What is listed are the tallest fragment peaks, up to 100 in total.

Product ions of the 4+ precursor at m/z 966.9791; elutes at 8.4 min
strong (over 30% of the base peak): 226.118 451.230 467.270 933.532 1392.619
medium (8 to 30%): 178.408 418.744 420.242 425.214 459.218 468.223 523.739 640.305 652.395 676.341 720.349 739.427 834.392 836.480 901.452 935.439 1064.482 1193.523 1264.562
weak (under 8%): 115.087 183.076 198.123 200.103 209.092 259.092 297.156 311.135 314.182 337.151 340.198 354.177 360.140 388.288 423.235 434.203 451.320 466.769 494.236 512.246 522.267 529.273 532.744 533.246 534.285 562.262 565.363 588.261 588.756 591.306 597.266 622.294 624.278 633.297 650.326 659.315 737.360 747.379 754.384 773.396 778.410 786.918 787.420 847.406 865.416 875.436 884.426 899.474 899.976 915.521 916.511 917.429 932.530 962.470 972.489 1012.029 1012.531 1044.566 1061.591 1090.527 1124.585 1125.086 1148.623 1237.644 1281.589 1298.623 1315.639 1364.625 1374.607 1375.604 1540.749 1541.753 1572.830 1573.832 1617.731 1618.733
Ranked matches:
1. [+304.2071]-DGGGENTEEAQPQPQPQPQPQAQSQPPSSNK[+304.2071] | firm
Formula: C149[13C]14H256N44[15N]4O60
Calculated monoisotopic mass: 3863.8807 Da
Intensity explained: 76%
Bond coverage: 22 of 30
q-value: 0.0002
From protein: Serine/threonine-protein phosphatase 2A 56 kDa regulatory subunit delta isoform (PPP2R5D, Q14738)
Residues: 27-57
Precursor neutral mass: 3863.887 Da
Residues the ladder does not order: P12-Q13, P14-Q15, P16-Q17, P18-Q19, P20-Q23
Ion assignments:
198.123	QP-CO internal
200.103	AQ internal
226.118	QP internal
259.092	EE internal
297.156	AQP internal
354.177	QPQ internal
360.140	TEE internal
418.744	y5++
420.242	b1
425.214	AQPQ internal
451.230	QPQP internal
451.320	y1
467.270	y6++
512.246	PQAQS internal
522.267	PQPQA internal
534.285	b3
565.363	y2
591.306	b4
640.305	PQAQSQ internal
650.326	PQPQAQ internal
652.395	y3
676.341	PQPQPQ internal
720.349	b5
739.427	y4
778.410	y12-NH3++
786.918	y12++
787.420	y12++ iso1
834.392	b6
836.480	y5
899.474	y14++
899.976	y14++ iso1
915.521	y6-H2O
916.511	y6-NH3
917.429	b7-H2O
933.532	y6
935.439	b7
962.470	precursor-H2O++++
1012.029	y16++
1012.531	y16++ iso1
1044.566	y7-NH3
1061.591	y7
1064.482	b8
1124.585	y18++
1125.086	y18++ iso1
1148.623	y8
1193.523	b9
1264.562	b10
1364.625	a11
1374.607	b11-H2O
1375.604	b11-NH3
1392.619	b11
1572.830	y12
1573.832	y12 iso1
1617.731	b13
1618.733	b13 iso1

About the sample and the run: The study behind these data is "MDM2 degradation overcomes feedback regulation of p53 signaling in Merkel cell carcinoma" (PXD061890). The analysed material came from Homo sapiens. Proteolysis: trypsin. MS2 spectra: HCD, acquired on Orbitrap Fusion Lumos.